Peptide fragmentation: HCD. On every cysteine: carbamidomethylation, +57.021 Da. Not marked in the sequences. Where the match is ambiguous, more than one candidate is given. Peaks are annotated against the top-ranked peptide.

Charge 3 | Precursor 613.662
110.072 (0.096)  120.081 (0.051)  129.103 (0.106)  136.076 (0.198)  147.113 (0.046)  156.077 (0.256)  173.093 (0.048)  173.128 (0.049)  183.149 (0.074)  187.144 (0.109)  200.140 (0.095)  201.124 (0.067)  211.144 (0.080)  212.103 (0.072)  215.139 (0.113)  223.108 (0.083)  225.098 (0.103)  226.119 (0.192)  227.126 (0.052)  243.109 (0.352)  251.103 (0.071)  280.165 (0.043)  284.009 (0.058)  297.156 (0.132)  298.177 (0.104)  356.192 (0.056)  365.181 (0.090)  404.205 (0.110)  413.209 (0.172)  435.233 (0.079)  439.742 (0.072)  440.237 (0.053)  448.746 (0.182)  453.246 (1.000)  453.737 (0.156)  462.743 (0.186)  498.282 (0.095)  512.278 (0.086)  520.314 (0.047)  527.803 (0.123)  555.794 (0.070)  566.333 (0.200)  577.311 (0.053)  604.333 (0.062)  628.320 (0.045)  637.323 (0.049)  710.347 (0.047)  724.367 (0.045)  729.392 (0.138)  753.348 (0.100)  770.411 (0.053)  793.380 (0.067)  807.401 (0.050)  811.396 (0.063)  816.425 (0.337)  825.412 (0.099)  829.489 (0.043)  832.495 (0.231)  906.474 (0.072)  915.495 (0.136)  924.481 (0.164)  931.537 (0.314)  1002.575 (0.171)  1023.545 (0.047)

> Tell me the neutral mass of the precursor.
Take the m/z, subtract 1.00728, multiply what remains by 3, and you get 1837.964 Da.

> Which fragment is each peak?
ion	m/z
y1 +H	156.077
y2 +S	243.109
y3 +L	356.192
y4 +P	453.246
y4(2+)	227.126
y5 +L	566.333
y6 +Y	729.392
y7 +S	816.425
y8 +V	915.495
b2 +LT	215.139
b6	724.367
b7 +T	825.412
b7(2+)	413.209
b8 +V	924.481
b8(2+)	462.743
b9 +V	1023.545
b9(2+)	512.278
b10(2+) +S	555.794
b11(2+) +Y	637.323
y2-18	225.098
y4-18	435.233
b5-18	577.311
b7-18	807.401
b7-18(2+)	404.205
b8-18	906.474
b8-18(2+)	453.737
b11-18(2+)	628.320
a2	187.144
internal TV-28	173.128
internal LP-28	183.149
internal TV	201.124
internal LP	211.144
internal SY-28	223.108
internal SY	251.103
internal PLS-18	280.165
internal PLS	298.177
immonium H	110.072
immonium Y	136.076

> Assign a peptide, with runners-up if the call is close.
LTDKHETVVSYLPLSH
Match confidence: near certain

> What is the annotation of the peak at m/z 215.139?
What appears at m/z 215.139 is b2, namely the first 2 residues (LT), charge 1+.

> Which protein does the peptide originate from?
Long-chain-fatty-acid--CoA ligase ACSBG2 (ACSBG2, Q5FVE4), residues 260 to 275.

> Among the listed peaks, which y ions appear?
y1, y2, y3, y4, y5, y6, y7 and y8.